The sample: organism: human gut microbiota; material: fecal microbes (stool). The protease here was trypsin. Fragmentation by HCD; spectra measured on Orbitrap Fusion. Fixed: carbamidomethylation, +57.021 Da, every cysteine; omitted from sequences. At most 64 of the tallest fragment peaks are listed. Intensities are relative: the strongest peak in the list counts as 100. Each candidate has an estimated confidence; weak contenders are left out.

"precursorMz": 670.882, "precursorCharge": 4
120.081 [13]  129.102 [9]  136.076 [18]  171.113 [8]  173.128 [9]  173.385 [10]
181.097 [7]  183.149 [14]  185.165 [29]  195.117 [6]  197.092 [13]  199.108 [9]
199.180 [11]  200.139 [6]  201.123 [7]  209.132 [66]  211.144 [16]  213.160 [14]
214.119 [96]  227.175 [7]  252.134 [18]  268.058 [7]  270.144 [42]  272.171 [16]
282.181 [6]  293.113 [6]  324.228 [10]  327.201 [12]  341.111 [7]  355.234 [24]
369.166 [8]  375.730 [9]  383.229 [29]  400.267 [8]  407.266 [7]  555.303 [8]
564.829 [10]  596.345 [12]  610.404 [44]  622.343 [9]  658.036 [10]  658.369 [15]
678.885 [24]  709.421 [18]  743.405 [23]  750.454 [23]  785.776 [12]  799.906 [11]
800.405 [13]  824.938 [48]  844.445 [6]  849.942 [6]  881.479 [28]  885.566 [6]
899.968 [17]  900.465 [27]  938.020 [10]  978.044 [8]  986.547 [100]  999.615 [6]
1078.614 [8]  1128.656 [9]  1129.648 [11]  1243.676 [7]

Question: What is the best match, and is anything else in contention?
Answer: VNIPTAIPLLYELDENFKPIKPR (prob. 0.99)

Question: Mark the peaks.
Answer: imm. F (120.081); imm. Y (136.076); internal PT-CO (171.113); internal PT-H2O (181.097); internal IP-CO (183.149); b2-NH3 (197.092); internal PT (199.108); internal LL-CO (199.180); internal IP (211.144); b2 (214.119); internal LL (227.175); internal PTA-H2O (252.134); internal PTA (270.144); y2 (272.171); internal AIP (282.181); internal YE (293.113); internal IPL (324.228); b3 (327.201); internal IPTA (383.229); y3 (400.267); y9++ (564.829); b6 (596.345); y5 (610.404); y10++ (622.343); y16+++ (658.036); y16+++ M+1 (658.369); y11++ (678.885); b7 (709.421); y12++ (743.405); y13++ (824.938); y14++ (881.479); y7 (885.566); y15++ (938.020); y16-NH3++ (978.044); y16++ (986.547); y8 (999.615); y18++ (1078.614); y9 (1128.656); y10 (1243.676)

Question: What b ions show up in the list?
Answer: b2, b3, b6 and b7.

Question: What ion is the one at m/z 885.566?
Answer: The identity of the m/z 885.566 peak is y7: the last 7 residues (FKPIKPR), charge 1+.

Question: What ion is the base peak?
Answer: Assignment for m/z 986.547: y16++, i.e. the last 16 residues (PLLYELDENFKPIKPR), charge 2+.

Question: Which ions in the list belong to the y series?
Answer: y2, y3, y5, y7, y8, y9, y10, y11, y12, y13, y14, y15, y16 and y18.